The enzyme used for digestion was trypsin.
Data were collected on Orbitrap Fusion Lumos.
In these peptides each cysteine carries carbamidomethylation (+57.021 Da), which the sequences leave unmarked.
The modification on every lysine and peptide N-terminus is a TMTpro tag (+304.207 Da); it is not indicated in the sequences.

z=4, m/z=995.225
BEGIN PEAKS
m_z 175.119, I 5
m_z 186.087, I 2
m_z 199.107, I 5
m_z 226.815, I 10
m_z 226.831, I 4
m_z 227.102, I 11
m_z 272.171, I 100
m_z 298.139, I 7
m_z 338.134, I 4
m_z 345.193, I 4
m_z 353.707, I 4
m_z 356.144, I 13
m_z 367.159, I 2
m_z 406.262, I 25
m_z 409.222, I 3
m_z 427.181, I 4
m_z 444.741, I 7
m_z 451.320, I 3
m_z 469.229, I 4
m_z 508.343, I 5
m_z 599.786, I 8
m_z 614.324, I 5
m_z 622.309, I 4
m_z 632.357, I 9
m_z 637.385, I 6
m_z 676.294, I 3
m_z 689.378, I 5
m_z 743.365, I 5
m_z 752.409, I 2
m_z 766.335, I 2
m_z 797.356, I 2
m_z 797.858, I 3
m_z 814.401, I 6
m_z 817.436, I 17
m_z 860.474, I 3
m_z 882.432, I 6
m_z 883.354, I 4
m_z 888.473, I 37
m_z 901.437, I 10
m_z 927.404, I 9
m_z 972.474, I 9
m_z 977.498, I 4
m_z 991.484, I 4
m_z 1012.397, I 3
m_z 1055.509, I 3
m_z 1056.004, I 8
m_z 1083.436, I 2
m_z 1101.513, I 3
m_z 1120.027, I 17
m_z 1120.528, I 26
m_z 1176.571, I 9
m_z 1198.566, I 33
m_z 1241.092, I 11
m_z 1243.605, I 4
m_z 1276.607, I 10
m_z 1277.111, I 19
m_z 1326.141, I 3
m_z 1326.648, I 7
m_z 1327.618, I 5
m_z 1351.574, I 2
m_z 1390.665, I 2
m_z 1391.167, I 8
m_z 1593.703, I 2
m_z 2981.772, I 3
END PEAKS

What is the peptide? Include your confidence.
TPEGQAPEEIIMDQHEEIEAVEPEASAEQVDPR
Chance of being right: 0.99
Lower-ranked matches: none found

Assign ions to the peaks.
y2 272.171, b6 888.473, y11 1198.566, b17++ M+1 1120.528, b1 406.262, b20++ M+1 1277.111, b5 817.436, b17++ 1120.027, PEE internal 356.144, b19++ 1241.092, PE internal 227.102, b20++ 1276.607, y8 901.437, y9 972.474, b18++ 1176.571, b3 632.357, y11++ 599.786, b22++ M+1 1391.167, b16++ M+1 1056.004, b21++ M+1 1326.648, APE internal 298.139, y7 814.401, y6 743.365, PE-CO internal 199.107, y1 175.119, y12 1327.618, y5 614.324, b4 689.378, b9 1243.605, PEEI internal 469.229, PEE-H2O internal 338.134, APEE internal 427.181, y10 1101.513, b16++ 1055.509, a6 860.474, b21++ 1326.141, b22++ 1390.665, GQ internal 186.087